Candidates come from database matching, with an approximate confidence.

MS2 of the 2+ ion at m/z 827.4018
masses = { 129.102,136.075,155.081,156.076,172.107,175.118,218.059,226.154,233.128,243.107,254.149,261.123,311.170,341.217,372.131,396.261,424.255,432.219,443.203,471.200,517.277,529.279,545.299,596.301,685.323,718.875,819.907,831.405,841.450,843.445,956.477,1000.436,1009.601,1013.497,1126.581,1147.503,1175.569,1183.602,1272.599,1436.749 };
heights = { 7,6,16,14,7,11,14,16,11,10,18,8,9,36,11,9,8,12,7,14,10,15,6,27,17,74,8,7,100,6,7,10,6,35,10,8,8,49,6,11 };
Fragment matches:
mz,ion
175.118,y1 +R
432.219,y3 +QE
545.299,y4 +I
841.450,y7 +PQA
956.477,y8 +D
1013.497,y9 +G
1126.581,y10 +L
1183.602,y11 +G
1436.749,y14 +PGV
718.875,y14^2+
218.059,b2 +GC[+57.0215]
372.131,b4 +PG
471.200,b5 +V
443.203,a5
155.081,internal PG
254.149,internal PGV
311.170,internal PGVG
424.255,internal PGVGL
Assignment: GC[+57.0215]PGVGLGDPQAIQER (0.99)
Modifications: carbamidomethylation on C2; Elemental formula: C68H112N22O24S; Precursor error: -3.0 ppm; Share of listed intensity explained: 62%; Species: Homo sapiens; Order taken from the database: G1-C2, P3-G4, P10-A12, Q14-E15

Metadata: The analysed material came from Homo sapiens. Experimental condition: strain: K562; treatment: none (nuclear proteome); extract: nuclear extract, FASP digest; method: label-free, SAX fractionation; fraction: SAX pH 11. Frag. method: HCD.